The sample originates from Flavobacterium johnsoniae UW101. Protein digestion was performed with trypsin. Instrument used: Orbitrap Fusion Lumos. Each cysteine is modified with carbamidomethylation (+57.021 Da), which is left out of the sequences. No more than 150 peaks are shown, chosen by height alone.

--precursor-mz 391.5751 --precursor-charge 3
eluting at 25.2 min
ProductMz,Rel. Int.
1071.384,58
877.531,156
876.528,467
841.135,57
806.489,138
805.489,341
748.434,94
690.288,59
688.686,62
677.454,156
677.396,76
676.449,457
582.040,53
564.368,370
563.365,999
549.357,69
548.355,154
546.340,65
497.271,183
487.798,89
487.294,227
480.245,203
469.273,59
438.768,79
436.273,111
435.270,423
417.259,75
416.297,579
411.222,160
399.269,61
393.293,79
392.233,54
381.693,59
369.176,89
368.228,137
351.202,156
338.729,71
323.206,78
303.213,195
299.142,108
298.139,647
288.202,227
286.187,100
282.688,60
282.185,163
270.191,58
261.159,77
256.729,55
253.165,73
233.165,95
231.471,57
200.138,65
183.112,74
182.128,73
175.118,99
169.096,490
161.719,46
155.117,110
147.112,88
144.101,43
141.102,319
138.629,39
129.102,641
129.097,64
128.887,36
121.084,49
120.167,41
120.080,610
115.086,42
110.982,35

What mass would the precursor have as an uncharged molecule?
Multiplying (m/z − 1.00728) by 3 gives a neutral mass of 1171.703 Da.

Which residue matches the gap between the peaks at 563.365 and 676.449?
Measured gap 113.084 versus residue mass 113.084: a match to leucine or isoleucine (L/I).

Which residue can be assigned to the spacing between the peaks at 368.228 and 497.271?
The spacing comes out at 129.043. That corresponds to glutamate (E), residue mass 129.043.

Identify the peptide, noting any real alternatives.
* KAPAELFIRK	very high, 99%

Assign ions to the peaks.
120.080 imm F; 121.084 imm F M+1; 129.102 y1-H2O+; 141.102 int. AP-CO; 147.112 y1+; 169.096 int. AP; 182.128 b2-H2O+; 183.112 b2-NH3+; 200.138 b2+; 233.165 int. LF-CO; 261.159 int. LF; 270.191 int. IR; 282.185 y4++; 282.688 y4++ M+1; 286.187 y2-NH3+; 298.139 int. PAE; 299.142 int. PAE M+1; 303.213 y2+; 338.729 y5++; 351.202 b4-NH3+; 368.228 b4+; 369.176 int. APAE; 399.269 y3-NH3+; 411.222 int. PAEL; 416.297 y3+; 417.259 int. FIR; 438.768 y7++; 469.273 a5+; 480.245 b5-NH3+; 487.294 y8++; 487.798 y8++ M+1; 497.271 b5+; 546.340 y4-NH3+; 563.365 y4+; 564.368 y4+ M+1; 676.449 y5+; 677.454 y5+ M+1; 805.489 y6+; 806.489 y6+ M+1; 876.528 y7+; 877.531 y7+ M+1